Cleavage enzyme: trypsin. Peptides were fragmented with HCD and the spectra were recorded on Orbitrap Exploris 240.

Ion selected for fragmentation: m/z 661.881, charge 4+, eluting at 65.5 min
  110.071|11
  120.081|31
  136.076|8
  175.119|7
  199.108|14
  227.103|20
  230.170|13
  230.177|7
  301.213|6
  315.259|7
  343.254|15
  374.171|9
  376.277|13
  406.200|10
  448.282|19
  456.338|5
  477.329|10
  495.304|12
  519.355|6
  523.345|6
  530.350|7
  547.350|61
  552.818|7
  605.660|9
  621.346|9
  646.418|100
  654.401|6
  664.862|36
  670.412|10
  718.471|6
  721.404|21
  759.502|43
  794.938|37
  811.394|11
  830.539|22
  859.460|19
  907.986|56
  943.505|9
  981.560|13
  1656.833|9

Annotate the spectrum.
110.071 → H immonium
120.081 → F immonium
199.108 → int PE-CO
227.103 → int PE
230.170 → intact tag
301.213 → b1
374.171 → int PEF
376.277 → y1
448.282 → b2
477.329 → y2
495.304 → y6 2+
519.355 → a3
547.350 → b3
552.818 → y7 2+
605.660 → y13 3+
621.346 → y8 2+
646.418 → b4
664.862 → y9 2+
718.471 → y4
721.404 → y10 2+
759.502 → b5
794.938 → y11 2+
830.539 → b6
859.460 → y12 2+
907.986 → y13 2+
943.505 → y14 2+

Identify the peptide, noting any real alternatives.
(tmt)-AFVVLAPEFLSHDRDQLTK(tmt)
Probability correct: 90%
Not ruled out: n/a

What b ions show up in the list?
b1, b2, b3, b4, b5 and b6.

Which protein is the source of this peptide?
Acyl-coenzyme A synthetase ACSM2, mitochondrial (Acsm2, Q8K0L3), residues 508 to 526.